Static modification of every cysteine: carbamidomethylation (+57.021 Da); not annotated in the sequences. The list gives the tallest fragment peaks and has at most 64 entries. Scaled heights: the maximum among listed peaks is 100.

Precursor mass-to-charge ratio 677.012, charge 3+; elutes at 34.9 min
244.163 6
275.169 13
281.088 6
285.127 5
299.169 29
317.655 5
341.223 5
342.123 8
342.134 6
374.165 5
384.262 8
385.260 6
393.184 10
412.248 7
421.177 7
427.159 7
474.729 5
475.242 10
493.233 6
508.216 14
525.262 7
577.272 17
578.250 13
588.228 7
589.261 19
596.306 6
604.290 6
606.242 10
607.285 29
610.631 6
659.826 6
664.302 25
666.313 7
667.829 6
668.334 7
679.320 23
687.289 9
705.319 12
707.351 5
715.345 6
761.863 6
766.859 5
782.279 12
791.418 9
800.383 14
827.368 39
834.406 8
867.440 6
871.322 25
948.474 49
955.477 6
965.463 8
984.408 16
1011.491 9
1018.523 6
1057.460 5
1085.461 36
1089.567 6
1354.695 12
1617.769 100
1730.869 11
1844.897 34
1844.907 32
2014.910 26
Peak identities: 275.169 [y3 +AGK] | 577.272 [y6 +GNM] | 664.302 [y7 +S] | 827.368 [y8 +Y] | 1011.491 [y10 +AL] | 667.829 [y13²⁺ +HSV] | 1617.769 [y16 +PAD] | 1730.869 [y17 +I] | 1844.897 [y18 +N] | 299.169 [b3 +ALN] | 412.248 [b4 +I] | 1018.523 [b10] | 1089.567 [b11 +A] | 800.383 [y16-H2O²⁺] | 508.216 [internal PADHS] | 607.285 [internal PADHSV] | 668.334 [y13²⁺ isotope]
Best candidate: ALNIPADHSVALYSGNMAGK (prob. 99%)
Modifications: none; Formula: C88H141N25O28S; Monoisotopic mass: 2028.0099 Da; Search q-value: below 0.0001; Organism: Caulobacter vibrioides; Measured neutral mass: 2028.014 Da; Order taken from the database: A1-L2, P5-D7, H8-V10, G15-M17, A18-K20

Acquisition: The sample derives from Caulobacter vibrioides NA1000. The sample: strain: NA1000; material: whole cells. Protein cleavage by trypsin. Note that the instrument was timsTOF Pro.